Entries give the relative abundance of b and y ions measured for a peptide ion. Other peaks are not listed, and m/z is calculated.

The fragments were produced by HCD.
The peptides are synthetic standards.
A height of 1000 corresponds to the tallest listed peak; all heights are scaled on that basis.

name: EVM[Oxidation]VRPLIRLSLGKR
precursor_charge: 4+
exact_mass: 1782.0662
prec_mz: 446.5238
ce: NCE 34
x: [175.1190, 180.6213, 229.1183, 303.2139, 360.2354, 384.9240, 415.2720, 436.9577, 469.9805, 471.8140, 473.3195, 477.7757, 518.9923, 528.3560, 552.0151, 560.3515, 576.8824, 673.4355]
abundance: [610, 10, 20, 20, 120, 60, 20, 570, 890, 150, 290, 410, 1000, 80, 100, 60, 790, 40]
ann: ["y1", "y3²⁺", "b2", "y2", "y3", "y10³⁺", "y7²⁺", "y11³⁺", "y12³⁺", "y8²⁺", "y4", "b8²⁺", "y13³⁺", "y9²⁺", "y14³⁺", "y5", "y10²⁺", "y6"]

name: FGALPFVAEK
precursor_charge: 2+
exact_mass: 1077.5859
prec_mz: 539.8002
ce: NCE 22
x: [147.1128, 205.0972, 276.1343, 345.6947, 347.1925, 389.2183, 402.2367, 593.3293, 690.3821, 732.4079, 803.4662, 874.5033, 931.5247]
abundance: [10, 160, 460, 40, 30, 230, 30, 20, 1000, 10, 130, 130, 130]
ann: ["y1", "b2", "b3", "y6²⁺", "y3", "b4", "y7²⁺", "y5", "y6", "b7", "y7", "y8", "y9"]

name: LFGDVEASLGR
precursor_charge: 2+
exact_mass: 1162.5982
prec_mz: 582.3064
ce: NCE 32
x: [175.1190, 232.1404, 261.1598, 318.1812, 345.2245, 432.2565, 433.2082, 503.2936, 525.7643, 632.3362, 731.4046, 846.4316, 903.4531, 1050.5215]
abundance: [20, 40, 180, 40, 20, 90, 70, 230, 20, 380, 270, 120, 1000, 170]
ann: ["y1", "y2", "b2", "b3", "y3", "y4", "b4", "y5", "y10²⁺", "y6", "y7", "y8", "y9", "y10"]

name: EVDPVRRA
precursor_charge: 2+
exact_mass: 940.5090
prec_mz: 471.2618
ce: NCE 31
x: [229.1183, 299.6928, 348.6874, 357.2063, 406.7405, 426.7379, 598.3784, 696.3675]
abundance: [20, 1000, 20, 20, 60, 60, 20, 70]
ann: ["b2", "y5²⁺", "b6²⁺", "y6²⁺", "y7²⁺", "b7²⁺", "y5", "b6"]

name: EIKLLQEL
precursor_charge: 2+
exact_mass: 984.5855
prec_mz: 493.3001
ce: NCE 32
x: [132.1019, 243.1339, 261.1445, 389.2031, 597.3970, 725.4556, 743.4662, 854.4982]
abundance: [880, 1000, 60, 30, 130, 140, 260, 100]
ann: ["y1", "b2", "y2", "y3", "b5", "b6", "y6", "b7"]

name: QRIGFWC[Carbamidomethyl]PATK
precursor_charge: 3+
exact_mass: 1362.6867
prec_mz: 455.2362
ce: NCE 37
x: [147.1128, 208.6288, 228.1399, 248.1605, 285.1670, 288.6441, 319.1976, 394.7137, 416.2504, 455.2725, 576.2810, 602.3409, 788.4202]
abundance: [240, 80, 50, 580, 210, 10, 260, 20, 1000, 390, 280, 690, 170]
ann: ["y1", "y4²⁺", "b4²⁺", "y2", "b2", "y5²⁺", "y3", "b6²⁺", "y4", "b4", "y5", "b5", "b6"]

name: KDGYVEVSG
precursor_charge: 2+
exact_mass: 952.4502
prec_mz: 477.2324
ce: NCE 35
x: [163.0713, 244.1292, 262.1397, 301.1506, 346.6661, 439.7163, 464.2140, 563.2824, 692.3250, 791.3934]
abundance: [1000, 130, 50, 20, 20, 20, 90, 180, 410, 150]
ann: ["y2", "b2", "y3", "b3", "b6²⁺", "b8²⁺", "b4", "b5", "b6", "b7"]

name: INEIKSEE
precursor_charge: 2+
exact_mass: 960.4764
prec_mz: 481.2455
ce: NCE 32
x: [148.0604, 228.1343, 357.1768, 364.1351, 470.2609, 492.2300, 605.3141, 734.3567, 848.3996]
abundance: [280, 400, 540, 60, 20, 1000, 530, 440, 670]
ann: ["y1", "b2", "b3", "y3", "b4", "y4", "y5", "y6", "y7"]

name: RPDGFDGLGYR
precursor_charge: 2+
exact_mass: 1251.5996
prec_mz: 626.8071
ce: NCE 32
x: [175.1190, 254.1611, 338.1823, 369.1881, 373.1668, 395.2037, 426.2096, 458.2196, 548.7565, 565.3093, 573.2780, 680.3362, 688.3049, 745.3264, 827.4046, 858.4105, 884.4261, 915.4319, 999.4531, 1078.4952, 1096.5059]
abundance: [390, 290, 30, 660, 10, 40, 20, 20, 100, 1000, 50, 40, 610, 100, 20, 130, 620, 200, 180, 100, 280]
ann: ["y1", "b2", "y2", "b3", "b7²⁺", "y3", "b4", "b9²⁺", "y10²⁺", "y5", "b5", "y6", "b6", "b7", "y7", "b8", "y8", "b9", "y9", "b10", "y10"]

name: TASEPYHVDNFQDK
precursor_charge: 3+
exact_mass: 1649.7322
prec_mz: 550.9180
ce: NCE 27
x: [147.1128, 173.0921, 260.1241, 262.1397, 501.7356, 583.2673, 631.7936, 651.3097, 696.3149, 739.8309, 766.3366, 775.3495, 865.4050, 1002.4639, 1262.5801]
abundance: [20, 320, 20, 30, 70, 20, 620, 30, 50, 1000, 80, 160, 50, 30, 20]
ann: ["y1", "b2", "b3", "y2", "y8²⁺", "y9²⁺", "y10²⁺", "y5", "y11²⁺", "y12²⁺", "y6", "y13²⁺", "y7", "y8", "y10"]